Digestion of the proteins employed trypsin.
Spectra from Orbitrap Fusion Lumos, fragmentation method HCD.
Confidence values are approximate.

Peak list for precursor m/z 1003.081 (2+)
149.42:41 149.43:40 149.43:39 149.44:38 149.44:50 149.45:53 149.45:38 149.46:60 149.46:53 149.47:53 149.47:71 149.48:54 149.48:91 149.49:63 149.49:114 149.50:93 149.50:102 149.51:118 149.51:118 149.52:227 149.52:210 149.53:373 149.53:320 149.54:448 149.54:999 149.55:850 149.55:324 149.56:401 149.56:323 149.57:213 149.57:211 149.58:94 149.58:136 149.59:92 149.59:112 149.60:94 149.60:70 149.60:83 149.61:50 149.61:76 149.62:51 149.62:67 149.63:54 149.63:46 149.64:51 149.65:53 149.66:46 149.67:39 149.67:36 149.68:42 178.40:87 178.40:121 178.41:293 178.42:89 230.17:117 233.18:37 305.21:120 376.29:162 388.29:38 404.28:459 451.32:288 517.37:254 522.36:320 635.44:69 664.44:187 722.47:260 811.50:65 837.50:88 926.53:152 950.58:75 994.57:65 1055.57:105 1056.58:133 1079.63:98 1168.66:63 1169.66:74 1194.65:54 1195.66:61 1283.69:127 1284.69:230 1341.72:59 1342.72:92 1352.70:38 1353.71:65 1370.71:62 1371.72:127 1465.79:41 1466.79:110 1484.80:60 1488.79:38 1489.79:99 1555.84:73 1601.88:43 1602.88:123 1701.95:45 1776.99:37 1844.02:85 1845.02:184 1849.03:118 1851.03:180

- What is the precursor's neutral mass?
  The value is 2004.147 Da, the product of (m/z − 1.00728) and 2.

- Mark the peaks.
  451.32 y1, 522.36 y2, 635.44 y3, 722.47 y4, 837.50 y5, 950.58 y6, 1079.63 y7, 1194.65 y8, 1341.72 y9, 1488.79 y10, 1601.88 y11, 404.28 b1, 517.37 b2, 664.44 b3, 811.50 b4, 926.53 b5, 1055.57 b6, 1168.66 b7, 1283.69 b8, 1370.71 b9, 1352.70 b9-18, 1465.79 b10-18, 376.29 a1, 1342.72 a9, 994.57 parent-17^2, 305.21 intact tag, 1056.58 b6 13C, 1169.66 b7 13C, 1195.66 y8 13C

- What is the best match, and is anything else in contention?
  (tmtpro)-VLFFDELDSIAK(tmtpro) [confident]

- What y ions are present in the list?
  y1, y2, y3, y4, y5, y6, y7, y8, y9, y10 and y11.

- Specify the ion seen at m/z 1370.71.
  m/z 1370.71 = b9; the first 9 residues (VLFFDELDS), charge 1+.

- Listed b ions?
  b1, b2, b3, b4, b5, b6, b7, b8 and b9.

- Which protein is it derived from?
  Transitional endoplasmic reticulum ATPase (VCP, P55072), residues 573 to 584.